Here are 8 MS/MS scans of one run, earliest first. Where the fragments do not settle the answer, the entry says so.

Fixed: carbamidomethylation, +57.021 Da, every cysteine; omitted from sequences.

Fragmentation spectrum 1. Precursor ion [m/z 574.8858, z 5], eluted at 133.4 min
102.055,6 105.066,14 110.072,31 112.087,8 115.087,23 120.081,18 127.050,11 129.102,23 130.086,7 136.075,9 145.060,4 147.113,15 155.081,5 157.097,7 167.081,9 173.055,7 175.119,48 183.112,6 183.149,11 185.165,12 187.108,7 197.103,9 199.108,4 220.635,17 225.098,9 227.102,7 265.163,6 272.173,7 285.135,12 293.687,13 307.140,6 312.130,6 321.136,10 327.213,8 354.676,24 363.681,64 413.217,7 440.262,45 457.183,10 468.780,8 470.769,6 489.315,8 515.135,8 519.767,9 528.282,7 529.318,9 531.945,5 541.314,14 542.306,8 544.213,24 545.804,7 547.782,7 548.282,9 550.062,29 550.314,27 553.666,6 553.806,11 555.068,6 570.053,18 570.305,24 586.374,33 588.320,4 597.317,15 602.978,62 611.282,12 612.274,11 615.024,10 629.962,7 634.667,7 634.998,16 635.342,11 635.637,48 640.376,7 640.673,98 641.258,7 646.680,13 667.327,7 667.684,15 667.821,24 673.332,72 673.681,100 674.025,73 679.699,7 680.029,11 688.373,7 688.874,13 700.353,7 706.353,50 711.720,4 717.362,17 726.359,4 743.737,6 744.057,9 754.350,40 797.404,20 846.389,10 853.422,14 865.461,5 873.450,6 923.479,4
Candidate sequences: {"GDFHSPIVLGRPPNTEDRES(+79.97)PSVKR": "secure, 98%"}
Chemical formula: C120H193N38O42P; Precursor error: +1.9 ppm; Share of listed intensity explained: 31%; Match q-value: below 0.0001; Observed mass: 2869.393 Da; Residues whose order the peaks leave open: G1-D2, F3-H4, G10-R11, P12-S20, S22-K24
Peak labels:
| m/z | ion |
|---|---|
| 102.055 | E immonium |
| 110.072 | H immonium |
| 112.087 | R-NH3 immonium |
| 120.081 | F immonium |
| 145.060 | a2 |
| 173.055 | b2 |
| 175.119 | y1 |
| 293.687 | y5(2+) |
| 312.130 | b6-H2O(2+) |
| 321.136 | b6(2+) |
| 327.213 | int(LGR) |
| 457.183 | b4 |
| 470.769 | y8-H3PO4(2+) |
| 489.315 | y4 |
| 528.282 | y9-H3PO4(2+) |
| 544.213 | b5 |
| 586.374 | y5 |
| 635.637 | y16(3+) |
| 673.332 | y17(3+) |
| 700.353 | y12-H3PO4(2+) |
| 706.353 | y18(3+) |
| 726.359 | a7 |
| 744.057 | y19(3+) |
| 754.350 | b7 |
| 797.404 | y14-H3PO4(2+) |
| 846.389 | y14(2+) |
| 853.422 | b8 |

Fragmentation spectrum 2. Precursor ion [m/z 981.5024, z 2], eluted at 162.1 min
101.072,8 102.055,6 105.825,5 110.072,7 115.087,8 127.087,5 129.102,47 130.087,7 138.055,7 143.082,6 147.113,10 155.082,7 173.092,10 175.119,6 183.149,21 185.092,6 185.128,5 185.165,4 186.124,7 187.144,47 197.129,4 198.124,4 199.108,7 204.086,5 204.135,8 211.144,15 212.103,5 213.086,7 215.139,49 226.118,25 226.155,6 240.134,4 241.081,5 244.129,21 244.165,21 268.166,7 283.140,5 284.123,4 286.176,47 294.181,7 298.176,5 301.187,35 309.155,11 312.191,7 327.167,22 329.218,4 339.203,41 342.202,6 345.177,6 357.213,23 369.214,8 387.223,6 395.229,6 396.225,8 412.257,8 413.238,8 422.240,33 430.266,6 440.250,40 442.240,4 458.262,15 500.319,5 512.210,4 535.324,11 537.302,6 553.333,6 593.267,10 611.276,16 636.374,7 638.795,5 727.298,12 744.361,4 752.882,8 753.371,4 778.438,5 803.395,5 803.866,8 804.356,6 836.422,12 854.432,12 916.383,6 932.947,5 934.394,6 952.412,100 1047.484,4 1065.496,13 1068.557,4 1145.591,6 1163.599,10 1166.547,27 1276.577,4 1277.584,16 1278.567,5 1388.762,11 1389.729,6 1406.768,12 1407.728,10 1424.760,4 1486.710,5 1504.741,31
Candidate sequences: {"TIAATPIQTLPQSQST(+79.97)PK": "uncertain, 60%", "TIAATPIQTLPQSQS(+79.97)TPK": "outside chance, 35%"}
Observed mass: 1960.990 Da
Peak labels for the first candidate:
| m/z | ion |
|---|---|
| 101.072 | Q immonium |
| 115.087 | int(AA-CO) |
| 129.102 | y1-H2O |
| 130.087 | y1-NH3 |
| 143.082 | int(AA) |
| 147.113 | y1 |
| 155.082 | int(AT-H2O) |
| 173.092 | int(AT) |
| 183.149 | int(PI-CO) |
| 185.128 | int(IA) |
| 187.144 | a2 |
| 197.129 | b2-H2O |
| 198.124 | int(PQ-CO) |
| 199.108 | int(TP) |
| 211.144 | int(PI) |
| 215.139 | b2 |
| 226.118 | int(PQ) |
| 226.155 | y2-H2O |
| 244.129 | int(AAT) |
| 244.165 | y2 |
| 268.166 | b3-H2O |
| 286.176 | b3 |
| 294.181 | int(TPI-H2O) |
| 312.191 | int(TPI) |
| 329.218 | a4 |
| 339.203 | b4-H2O |
| 357.213 | b4 |
| 430.266 | a5 |
| 440.250 | b5-H2O |
| 458.262 | b5 |
| 512.210 | y4 |
| 537.302 | b6-H2O |
| 553.333 | int(PIQTL) |
| 638.795 | y11-H2O(2+) |
| 727.298 | y6 |
| 744.361 | y13-NH3(2+) |
| 752.882 | y13(2+) |
| 778.438 | b8-H2O |
| 803.395 | y14(2+) |
| 854.432 | y8-H3PO4 |
| 934.394 | y8-H2O |
| 952.412 | y8 |
| 1047.484 | y9-H2O |
| 1065.496 | y9 |
| 1068.557 | y10-H3PO4 |
| 1166.547 | y10 |
| 1277.584 | y11-NH3 |
| 1406.768 | y13-H3PO4 |
| 1504.741 | y13 |

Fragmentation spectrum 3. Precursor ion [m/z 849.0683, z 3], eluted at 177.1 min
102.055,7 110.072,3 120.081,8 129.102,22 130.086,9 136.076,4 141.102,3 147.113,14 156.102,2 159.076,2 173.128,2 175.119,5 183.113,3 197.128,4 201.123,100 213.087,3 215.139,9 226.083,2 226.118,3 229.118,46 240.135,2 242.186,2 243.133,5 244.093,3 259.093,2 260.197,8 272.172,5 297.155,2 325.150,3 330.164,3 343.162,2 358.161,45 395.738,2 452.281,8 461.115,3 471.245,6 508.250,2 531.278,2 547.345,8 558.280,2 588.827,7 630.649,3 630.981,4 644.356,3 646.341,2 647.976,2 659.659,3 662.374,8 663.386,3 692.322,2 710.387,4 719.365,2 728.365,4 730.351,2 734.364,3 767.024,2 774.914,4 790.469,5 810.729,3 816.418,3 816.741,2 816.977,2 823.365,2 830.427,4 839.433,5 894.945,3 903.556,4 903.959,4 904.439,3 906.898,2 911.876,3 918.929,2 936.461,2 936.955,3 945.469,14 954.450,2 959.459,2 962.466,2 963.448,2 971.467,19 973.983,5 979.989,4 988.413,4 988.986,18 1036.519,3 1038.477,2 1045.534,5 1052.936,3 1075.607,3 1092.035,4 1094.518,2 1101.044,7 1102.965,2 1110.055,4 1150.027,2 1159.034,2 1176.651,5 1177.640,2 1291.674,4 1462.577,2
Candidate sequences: {"DIEIST(+79.97)EEEKDTGDLKDSSLLK": "secure, 98%"}
Chemical formula: C103H174N25O47P; Precursor error: +3.9 ppm; Share of listed intensity explained: 69%; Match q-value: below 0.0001; Observed mass: 2544.183 Da; Residues whose order the peaks leave open: G13-D14, S18-L20
Peak labels:
| m/z | ion |
|---|---|
| 102.055 | E immonium |
| 129.102 | y1-H2O |
| 130.086 | y1-NH3 |
| 147.113 | y1 |
| 159.076 | int(TG) |
| 201.123 | a2 |
| 215.139 | int(IE-CO) |
| 229.118 | b2 |
| 242.186 | y2-H2O |
| 243.133 | int(IE) |
| 259.093 | int(EE) |
| 260.197 | y2 |
| 330.164 | a3 |
| 358.161 | b3 |
| 395.738 | y7(2+) |
| 452.281 | y8(2+) |
| 471.245 | b4 |
| 547.345 | y5 |
| 558.280 | b5 |
| 588.827 | y11(2+) |
| 644.356 | y6-H2O |
| 646.341 | y12(2+) |
| 662.374 | y6 |
| 710.387 | y13(2+) |
| 774.914 | y14(2+) |
| 790.469 | y7 |
| 810.729 | y21(3+) |
| 830.427 | y15-H2O(2+) |
| 839.433 | y15(2+) |
| 894.945 | y16-H2O(2+) |
| 903.556 | y8 |
| 903.959 | y16(2+) |
| 945.469 | y17-H3PO4(2+) |
| 988.986 | y18-H3PO4(2+) |
| 1045.534 | y19-H3PO4(2+) |
| 1075.607 | y10 |
| 1094.518 | y19(2+) |
| 1110.055 | y20-H3PO4(2+) |
| 1150.027 | y20-H2O(2+) |
| 1159.034 | y20(2+) |
| 1176.651 | y11 |
| 1291.674 | y12 |

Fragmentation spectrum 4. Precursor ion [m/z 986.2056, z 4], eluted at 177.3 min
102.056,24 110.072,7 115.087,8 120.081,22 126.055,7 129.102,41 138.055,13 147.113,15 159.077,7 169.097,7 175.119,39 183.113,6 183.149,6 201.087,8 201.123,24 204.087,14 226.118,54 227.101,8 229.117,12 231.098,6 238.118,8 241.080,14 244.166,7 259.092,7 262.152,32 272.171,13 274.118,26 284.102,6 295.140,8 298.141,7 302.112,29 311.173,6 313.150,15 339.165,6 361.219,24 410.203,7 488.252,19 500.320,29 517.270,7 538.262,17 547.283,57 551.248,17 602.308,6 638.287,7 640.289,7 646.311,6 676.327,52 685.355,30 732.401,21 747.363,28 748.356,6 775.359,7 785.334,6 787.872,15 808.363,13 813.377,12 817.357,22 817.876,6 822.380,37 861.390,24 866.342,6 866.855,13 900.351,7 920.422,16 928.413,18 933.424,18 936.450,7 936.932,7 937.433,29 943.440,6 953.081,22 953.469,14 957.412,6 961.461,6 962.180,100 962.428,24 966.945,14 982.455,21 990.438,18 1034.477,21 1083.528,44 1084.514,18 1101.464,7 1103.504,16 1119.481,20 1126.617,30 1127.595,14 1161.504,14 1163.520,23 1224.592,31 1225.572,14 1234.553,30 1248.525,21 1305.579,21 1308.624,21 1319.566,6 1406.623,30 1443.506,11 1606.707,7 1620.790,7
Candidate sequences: {"NKIEEAPEATPQPSQPGPSS(+79.97)PISLSAEEENAEGEVSR": "probable, 85%"}
Chemical formula: C161H258N45O68P; Precursor error: +2.1 ppm; Share of listed intensity explained: 38%; Observed mass: 3940.793 Da; Residues whose order the peaks leave open: N1-A6, P7-T10, P11-Q12, P13-Q15, P16-P18, S19-I22, S23-L24, G33-E34
Peak labels:
| m/z | ion |
|---|---|
| 102.056 | E immonium |
| 175.119 | y1 |
| 226.118 | b2-NH3 |
| 262.152 | y2 |
| 295.140 | int(QPS-H2O) |
| 298.141 | int(EAP) |
| 313.150 | int(QPS) |
| 339.165 | int(PGPS) |
| 361.219 | y3 |
| 410.203 | int(PQPS) |
| 538.262 | int(PQPSQ) |
| 547.283 | y5 |
| 551.248 | y10-H2O(2+) |
| 646.311 | b12-NH3(2+) |
| 676.327 | y6 |
| 685.355 | b6 |
| 747.363 | y7 |
| 861.390 | y8 |
| 936.450 | b18(2+) |
| 943.440 | y18-H3PO4(2+) |
| 990.438 | y9 |
| 1083.528 | b10 |
| 1101.464 | y10-H2O |
| 1103.504 | b21-NH3(2+) |
| 1119.481 | y10 |
| 1161.504 | y22(2+) |
| 1248.525 | y11 |
| 1308.624 | b12 |
| 1319.566 | y12 |
| 1406.623 | y13 |
| 1606.707 | y15 |
| 1620.790 | b15 |

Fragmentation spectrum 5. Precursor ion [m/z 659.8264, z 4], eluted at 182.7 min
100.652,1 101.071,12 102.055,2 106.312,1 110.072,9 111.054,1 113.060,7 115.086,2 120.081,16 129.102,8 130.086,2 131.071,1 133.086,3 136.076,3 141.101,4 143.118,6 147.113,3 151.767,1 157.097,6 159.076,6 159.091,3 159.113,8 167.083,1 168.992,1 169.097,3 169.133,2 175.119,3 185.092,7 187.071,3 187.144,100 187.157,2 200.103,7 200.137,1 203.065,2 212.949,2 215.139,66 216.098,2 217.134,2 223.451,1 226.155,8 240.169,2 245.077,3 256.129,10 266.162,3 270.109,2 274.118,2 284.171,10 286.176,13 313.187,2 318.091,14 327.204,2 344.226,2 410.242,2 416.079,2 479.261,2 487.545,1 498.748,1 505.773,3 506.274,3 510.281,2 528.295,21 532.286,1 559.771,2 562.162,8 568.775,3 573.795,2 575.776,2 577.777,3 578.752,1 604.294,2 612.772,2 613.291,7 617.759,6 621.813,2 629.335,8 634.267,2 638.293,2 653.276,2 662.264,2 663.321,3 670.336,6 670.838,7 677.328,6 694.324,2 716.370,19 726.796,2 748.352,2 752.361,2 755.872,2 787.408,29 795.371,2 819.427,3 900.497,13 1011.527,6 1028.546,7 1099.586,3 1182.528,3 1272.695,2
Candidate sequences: {"TLAPSPKS(+79.97)PGDFTSAAQLASTPFHK": "outside chance, 30%", "TLAPSPKSPGDFTS(+79.97)AAQLASTPFHK": "outside chance, 25%", "TLAPS(+79.97)PKSPGDFTSAAQLASTPFHK": "outside chance, 20%", "TLAPSPKSPGDFT(+79.97)SAAQLASTPFHK": "outside chance, 15%"}
Observed mass: 2635.276 Da
Peak labels for the first candidate:
| m/z | ion |
|---|---|
| 101.071 | Q immonium |
| 110.072 | H immonium |
| 120.081 | F immonium |
| 129.102 | y1-H2O |
| 130.086 | y1-NH3 |
| 141.101 | int(AP-CO) |
| 147.113 | y1 |
| 157.097 | int(PS-CO) |
| 159.076 | int(SA) |
| 167.083 | int(PS-H2O) |
| 169.097 | int(AP) |
| 185.092 | int(PS) |
| 187.144 | a2 |
| 200.103 | int(AQ) |
| 215.139 | b2 |
| 226.155 | int(PK) |
| 256.129 | int(APS) |
| 266.162 | y2-H2O |
| 270.109 | int(PGD) |
| 284.171 | y2 |
| 286.176 | b3 |
| 313.187 | int(SPK) |
| 410.242 | int(PSPK) |
| 505.773 | y9-H2O(2+) |
| 506.274 | y9-H2O(2+) 13C |
| 510.281 | y4-H2O |
| 528.295 | y4 |
| 629.335 | y5 |
| 716.370 | y6 |
| 755.872 | b16-H3PO4(2+) |
| 787.408 | y7 |
| 900.497 | y8 |
| 1011.527 | y9-NH3 |
| 1028.546 | y9 |
| 1099.586 | y10 |

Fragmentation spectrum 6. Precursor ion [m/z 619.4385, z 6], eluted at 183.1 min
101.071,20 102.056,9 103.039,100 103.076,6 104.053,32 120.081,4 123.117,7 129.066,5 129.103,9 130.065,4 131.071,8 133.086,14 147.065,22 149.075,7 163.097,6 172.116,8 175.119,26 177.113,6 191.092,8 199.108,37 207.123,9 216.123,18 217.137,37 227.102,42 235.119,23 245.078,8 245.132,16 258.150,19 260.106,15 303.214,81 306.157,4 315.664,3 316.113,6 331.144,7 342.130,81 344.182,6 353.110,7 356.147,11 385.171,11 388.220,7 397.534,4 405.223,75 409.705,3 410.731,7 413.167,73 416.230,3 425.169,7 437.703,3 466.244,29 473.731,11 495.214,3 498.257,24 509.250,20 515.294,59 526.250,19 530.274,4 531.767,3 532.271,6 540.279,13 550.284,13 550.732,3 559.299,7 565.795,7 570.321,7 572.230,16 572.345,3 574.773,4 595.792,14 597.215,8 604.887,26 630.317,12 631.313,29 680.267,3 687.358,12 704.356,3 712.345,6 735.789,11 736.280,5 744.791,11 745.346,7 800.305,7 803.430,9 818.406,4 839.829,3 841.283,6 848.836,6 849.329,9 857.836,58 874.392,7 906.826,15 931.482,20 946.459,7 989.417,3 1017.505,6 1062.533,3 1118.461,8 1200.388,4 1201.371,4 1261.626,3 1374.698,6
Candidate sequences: {"MLPHAPGVQMQAIPEDAIPEES(+79.97)GDEDEDDPDKR": "secure, 99%"}
Chemical formula: C151H236N41O62PS2; Precursor error: +3.2 ppm; Share of listed intensity explained: 53%; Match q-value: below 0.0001; Observed mass: 3710.587 Da; Residues whose order the peaks leave open: M1-L2, P3-A5, P6-G7, P14-I18, P19-D24, P30-D31
Peak labels:
| m/z | ion |
|---|---|
| 101.071 | Q immonium |
| 102.056 | E immonium |
| 104.053 | M immonium |
| 175.119 | y1 |
| 217.137 | a2 |
| 245.132 | b2 |
| 258.150 | y4(2+) |
| 303.214 | y2 |
| 306.157 | int(PHA) |
| 315.664 | y5(2+) |
| 316.113 | int(EDA) |
| 331.144 | int(MQA) |
| 342.130 | int(PED) |
| 356.147 | int(PEE) |
| 413.167 | int(PEDA) |
| 437.703 | y7(2+) |
| 466.244 | b9(2+) |
| 495.214 | y8(2+) |
| 515.294 | y4 |
| 526.250 | int(PEDAI) |
| 531.767 | b10(2+) |
| 532.271 | b5-H2O |
| 550.284 | b5 |
| 550.732 | y9-H2O(2+) |
| 559.299 | int(PHAPGV) |
| 595.792 | b11(2+) |
| 604.887 | y15(3+) |
| 630.317 | y5 |
| 631.313 | b12(2+) |
| 680.267 | y12-H3PO4(2+) |
| 704.356 | b7 |
| 744.791 | y13-H3PO4(2+) |
| 745.346 | y6 |
| 803.430 | b8 |
| 857.836 | y15-H3PO4(2+) |
| 874.392 | y7 |
| 906.826 | y15(2+) |
| 931.482 | b9 |
| 989.417 | y8 |
| 1062.533 | b10 |
| 1118.461 | y9 |
| 1261.626 | b12 |
| 1374.698 | b13 |

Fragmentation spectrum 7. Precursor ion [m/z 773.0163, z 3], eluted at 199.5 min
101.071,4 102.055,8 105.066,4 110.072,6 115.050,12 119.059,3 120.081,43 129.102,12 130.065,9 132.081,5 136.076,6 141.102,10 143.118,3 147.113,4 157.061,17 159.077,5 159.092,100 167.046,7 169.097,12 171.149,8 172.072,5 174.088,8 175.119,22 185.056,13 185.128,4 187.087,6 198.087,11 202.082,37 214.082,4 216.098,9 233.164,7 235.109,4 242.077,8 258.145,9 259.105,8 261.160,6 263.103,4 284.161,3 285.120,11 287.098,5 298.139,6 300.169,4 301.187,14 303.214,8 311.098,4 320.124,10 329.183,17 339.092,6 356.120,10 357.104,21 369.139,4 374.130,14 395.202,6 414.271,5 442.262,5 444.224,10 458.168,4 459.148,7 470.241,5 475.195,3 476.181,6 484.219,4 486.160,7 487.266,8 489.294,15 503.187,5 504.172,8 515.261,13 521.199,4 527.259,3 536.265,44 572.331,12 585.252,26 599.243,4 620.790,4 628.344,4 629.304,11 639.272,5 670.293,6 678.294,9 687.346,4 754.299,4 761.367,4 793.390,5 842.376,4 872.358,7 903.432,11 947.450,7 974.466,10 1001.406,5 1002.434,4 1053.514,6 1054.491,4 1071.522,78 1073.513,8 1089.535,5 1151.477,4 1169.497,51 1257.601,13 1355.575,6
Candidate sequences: {"SNGDFLASGLWPAESDT(+79.97)WKR": "probable, 95%"}
Chemical formula: C100H146N27O35P; Precursor error: +2.5 ppm; Share of listed intensity explained: 72%; Observed mass: 2316.027 Da; Residues whose order the peaks leave open: S1-N2, A7-L10, P12-A13, S15-T17
Peak labels:
| m/z | ion |
|---|---|
| 102.055 | E immonium |
| 120.081 | F immonium |
| 141.102 | int(PA-CO) |
| 159.077 | int(AS) |
| 159.092 | W immonium |
| 169.097 | int(PA) |
| 172.072 | int(NG) |
| 174.088 | a2 |
| 175.119 | y1 |
| 185.056 | b2-NH3 |
| 185.128 | int(LA) |
| 198.087 | int(ASG-H2O) |
| 202.082 | b2 |
| 216.098 | int(ASG) |
| 233.164 | int(FL-CO) |
| 235.109 | int(DF-CO) |
| 242.077 | b3-NH3 |
| 258.145 | int(SGL) |
| 259.105 | b3 |
| 261.160 | int(FL) |
| 263.103 | int(DF) |
| 287.098 | int(NGD) |
| 298.139 | int(PAE) |
| 300.169 | int(LW) |
| 303.214 | y2 |
| 320.124 | int(GDF) |
| 329.183 | int(LASG) |
| 356.120 | b4-H2O |
| 357.104 | b4-NH3 |
| 374.130 | b4 |
| 444.224 | int(SGLW) |
| 484.219 | int(WPAE) |
| 489.294 | y3 |
| 503.187 | b5-H2O |
| 504.172 | b5-NH3 |
| 521.199 | b5 |
| 536.265 | y9-H3PO4(2+) |
| 572.331 | y4-H3PO4 |
| 585.252 | y9(2+) |
| 629.304 | y10-H3PO4(2+) |
| 678.294 | y10(2+) |
| 793.390 | y14-H3PO4(2+) |
| 842.376 | y14(2+) |
| 872.358 | y6 |
| 903.432 | y7-H3PO4 |
| 974.466 | y8-H3PO4 |
| 1001.406 | y7 |
| 1071.522 | y9-H3PO4 |
| 1151.477 | y9-H2O |
| 1169.497 | y9 |
| 1257.601 | y10-H3PO4 |
| 1355.575 | y10 |

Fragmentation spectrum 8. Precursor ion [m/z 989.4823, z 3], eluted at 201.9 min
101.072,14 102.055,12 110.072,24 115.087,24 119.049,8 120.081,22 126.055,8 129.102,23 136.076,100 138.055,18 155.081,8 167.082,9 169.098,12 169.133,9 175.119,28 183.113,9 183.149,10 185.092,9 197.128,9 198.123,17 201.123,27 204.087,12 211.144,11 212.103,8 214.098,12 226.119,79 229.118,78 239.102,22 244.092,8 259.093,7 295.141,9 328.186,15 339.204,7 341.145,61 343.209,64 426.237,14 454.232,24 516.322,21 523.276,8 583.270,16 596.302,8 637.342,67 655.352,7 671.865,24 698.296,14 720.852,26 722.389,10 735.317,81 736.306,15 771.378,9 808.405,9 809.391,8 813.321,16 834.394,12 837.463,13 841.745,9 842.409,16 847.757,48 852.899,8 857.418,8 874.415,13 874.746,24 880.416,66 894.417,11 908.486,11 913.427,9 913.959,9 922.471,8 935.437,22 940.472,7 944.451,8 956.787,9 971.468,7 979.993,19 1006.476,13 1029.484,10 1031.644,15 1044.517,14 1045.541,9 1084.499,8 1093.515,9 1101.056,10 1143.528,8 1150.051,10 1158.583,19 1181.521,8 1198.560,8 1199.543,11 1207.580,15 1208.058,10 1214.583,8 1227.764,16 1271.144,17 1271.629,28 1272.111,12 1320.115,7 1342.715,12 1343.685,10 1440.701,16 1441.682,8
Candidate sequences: {"IDVPQDLEDDLTATPLSHATVPQS(+79.97)PAR": "secure, 99%"}
Chemical formula: C124H201N34O48P; Precursor error: +6.1 ppm; Share of listed intensity explained: 61%; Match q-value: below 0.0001; Observed mass: 2965.425 Da; Residues whose order the peaks leave open: I1-D2, P4-Q5, E8-D9, T12-A13, P15-S17, P22-S24, P25-A26
Peak labels:
| m/z | ion |
|---|---|
| 101.072 | Q immonium |
| 102.055 | E immonium |
| 110.072 | H immonium |
| 169.098 | int(PA) |
| 169.133 | int(VP-CO) |
| 175.119 | y1 |
| 183.149 | int(PL-CO) |
| 197.128 | int(VP) |
| 198.123 | int(PQ-CO) |
| 201.123 | a2 |
| 211.144 | int(PL) |
| 226.119 | int(PQ) |
| 229.118 | b2 |
| 244.092 | int(QD) |
| 328.186 | b3 |
| 341.145 | int(PQD) |
| 343.209 | y3 |
| 426.237 | int(TVPQ) |
| 454.232 | int(PQDL) |
| 523.276 | y10-H3PO4(2+) |
| 583.270 | int(PQDLE) |
| 637.342 | y6-H3PO4 |
| 671.865 | y13-H3PO4(2+) |
| 698.296 | int(PQDLED) |
| 720.852 | y13(2+) |
| 722.389 | y14-H3PO4(2+) |
| 735.317 | y6 |
| 771.378 | y14(2+) |
| 834.394 | y7 |
| 837.463 | y8-H3PO4 |
| 857.418 | y16(2+) |
| 880.416 | y24(3+) |
| 908.486 | y9-H3PO4 |
| 913.959 | y17(2+) |
| 935.437 | y8 |
| 971.468 | y18(2+) |
| 979.993 | y19-H3PO4(2+) |
| 1006.476 | y9 |
| 1044.517 | y20-H3PO4(2+) |
| 1045.541 | y10-H3PO4 |
| 1084.499 | y20-H2O(2+) |
| 1093.515 | y20(2+) |
| 1101.056 | y21-H3PO4(2+) |
| 1143.528 | y10 |
| 1150.051 | y21(2+) |
| 1158.583 | y22-H3PO4(2+) |
| 1198.560 | y22-H2O(2+) |
| 1207.580 | y22(2+) |
| 1271.144 | y24-H3PO4(2+) |
| 1320.115 | y24(2+) |
| 1342.715 | y13-H3PO4 |
| 1440.701 | y13 |

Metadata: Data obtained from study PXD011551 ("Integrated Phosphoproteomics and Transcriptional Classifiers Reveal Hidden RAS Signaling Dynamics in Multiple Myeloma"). The sample comes from Homo sapiens. Experimental condition: health: multiple myeloma; strain: MM.1S; extract: phosphopeptide enrichment (Fe3+-IMAC). enzyme=trypsin. Which instrument and fragmentation? Q Exactive Plus and HCD.